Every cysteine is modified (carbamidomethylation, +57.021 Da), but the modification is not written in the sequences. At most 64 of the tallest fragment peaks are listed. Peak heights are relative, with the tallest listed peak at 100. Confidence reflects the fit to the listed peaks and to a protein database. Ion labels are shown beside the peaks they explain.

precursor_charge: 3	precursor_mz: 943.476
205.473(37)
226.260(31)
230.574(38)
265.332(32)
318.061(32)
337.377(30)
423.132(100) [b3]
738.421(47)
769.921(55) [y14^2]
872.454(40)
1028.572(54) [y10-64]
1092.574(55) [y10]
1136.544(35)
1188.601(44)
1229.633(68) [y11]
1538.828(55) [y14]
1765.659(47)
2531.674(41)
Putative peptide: FCDVEQNLNGIPVLHSGVQNM[+15.9949]TVLK
Probability: 60%
Competing matches: -
Precursor neutral mass: 2827.406 Da

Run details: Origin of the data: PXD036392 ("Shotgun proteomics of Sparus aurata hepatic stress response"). The sample was taken from Sparus aurata. The proteins underwent trypsin digestion. The peptides were measured on Q Exactive.